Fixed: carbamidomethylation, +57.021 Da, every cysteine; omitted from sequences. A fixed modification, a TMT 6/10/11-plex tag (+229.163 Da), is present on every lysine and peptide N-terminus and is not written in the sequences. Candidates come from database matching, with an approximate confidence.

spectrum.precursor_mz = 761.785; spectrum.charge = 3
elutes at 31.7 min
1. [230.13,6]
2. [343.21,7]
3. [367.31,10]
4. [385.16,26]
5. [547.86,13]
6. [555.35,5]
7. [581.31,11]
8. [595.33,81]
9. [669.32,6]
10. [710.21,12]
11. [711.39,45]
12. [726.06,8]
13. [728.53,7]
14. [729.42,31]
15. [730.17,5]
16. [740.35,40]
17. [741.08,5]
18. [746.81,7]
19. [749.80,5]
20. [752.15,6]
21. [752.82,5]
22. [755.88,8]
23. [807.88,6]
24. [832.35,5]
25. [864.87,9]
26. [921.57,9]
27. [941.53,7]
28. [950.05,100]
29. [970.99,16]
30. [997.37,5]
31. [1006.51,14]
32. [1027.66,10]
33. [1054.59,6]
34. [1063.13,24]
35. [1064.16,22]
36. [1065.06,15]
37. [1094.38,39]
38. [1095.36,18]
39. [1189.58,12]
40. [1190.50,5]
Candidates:
  LVLNYKPPSNAQDLPR [very strong]
Modified residues: only the fixed ones
Elemental formula: C98[13C]8H173N25[15N]2O28
Theoretical neutral mass: 2282.3152 Da
Share of listed intensity explained: 57%
Taxon: Homo sapiens
Order taken from the database: P8-D13, P15-R16
Peak annotations: b1 (343.21), y3 (385.16), y10²⁺ (547.86), b3 (555.35), b6²⁺ (595.33), b4 (669.32), precursor-H2O³⁺ (755.88), y12²⁺ (807.88), b5 (832.35), y13²⁺ (864.87), y14²⁺ (921.57), b13²⁺ (950.05), y15²⁺ (970.99), y9 (997.37), b14²⁺ (1006.51), y10 (1094.38), y10 M+1 (1095.36), b6 (1189.58), b6 M+1 (1190.50)

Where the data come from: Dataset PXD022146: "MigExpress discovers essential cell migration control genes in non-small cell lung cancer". Sample organism: Homo sapiens. Urea lysis, in-solution tryptic digestion, SepPAK cleanup, TMT10plex labelling, trimodal mixed-mode fractionation into 32 fractions; DDA multi-notch MS3 on Orbitrap Fusion Lumos, 1 h gradient per fraction. Experimental condition: material: cultured cells (cell lysate); medium: RPMI with 10% FBS. Proteolytic enzyme: trypsin. Instrument used: Orbitrap Fusion Lumos. Fragmentation used: CID. The fragment scans are low resolution (about ±0.5 m/z).